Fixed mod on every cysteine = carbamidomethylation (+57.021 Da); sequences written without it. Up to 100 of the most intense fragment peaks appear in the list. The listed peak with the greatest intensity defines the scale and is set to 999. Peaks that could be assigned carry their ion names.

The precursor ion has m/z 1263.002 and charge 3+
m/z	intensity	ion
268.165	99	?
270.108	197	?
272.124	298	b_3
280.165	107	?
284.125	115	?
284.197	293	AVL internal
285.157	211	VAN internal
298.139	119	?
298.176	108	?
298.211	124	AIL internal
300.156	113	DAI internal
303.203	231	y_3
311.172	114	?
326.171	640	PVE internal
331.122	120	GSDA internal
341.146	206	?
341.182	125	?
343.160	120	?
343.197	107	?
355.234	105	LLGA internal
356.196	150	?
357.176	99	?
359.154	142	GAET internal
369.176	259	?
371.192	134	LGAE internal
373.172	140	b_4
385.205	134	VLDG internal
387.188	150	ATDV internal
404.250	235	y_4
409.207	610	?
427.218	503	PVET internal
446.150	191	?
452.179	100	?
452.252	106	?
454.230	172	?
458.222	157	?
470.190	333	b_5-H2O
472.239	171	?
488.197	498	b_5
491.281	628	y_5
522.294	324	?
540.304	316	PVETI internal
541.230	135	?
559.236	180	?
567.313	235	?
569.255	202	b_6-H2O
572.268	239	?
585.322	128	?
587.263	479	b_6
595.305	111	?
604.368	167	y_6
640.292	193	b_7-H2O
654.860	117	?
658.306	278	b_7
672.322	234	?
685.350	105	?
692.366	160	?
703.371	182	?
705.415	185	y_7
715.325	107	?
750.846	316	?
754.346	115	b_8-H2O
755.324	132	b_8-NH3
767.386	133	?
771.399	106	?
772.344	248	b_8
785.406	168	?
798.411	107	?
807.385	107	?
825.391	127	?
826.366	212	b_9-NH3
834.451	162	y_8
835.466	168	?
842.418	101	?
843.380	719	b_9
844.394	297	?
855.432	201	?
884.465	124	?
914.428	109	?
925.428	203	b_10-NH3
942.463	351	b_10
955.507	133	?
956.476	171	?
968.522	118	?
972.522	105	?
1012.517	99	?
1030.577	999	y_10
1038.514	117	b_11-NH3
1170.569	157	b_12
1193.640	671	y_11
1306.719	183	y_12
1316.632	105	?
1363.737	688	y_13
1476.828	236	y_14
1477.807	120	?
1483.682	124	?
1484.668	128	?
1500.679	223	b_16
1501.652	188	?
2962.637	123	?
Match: AEATDVANAVLDGSDAILLGAETLIGLYPVETISTVGK 0.99
Modified residues: none | Formula: C167H276N40O59 | Calculated mass: 3785.9826 Da | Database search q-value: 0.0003 | Precursor neutral mass: 3785.984 Da

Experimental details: Peptides were produced with trypsin as the protease. These are HCD spectra.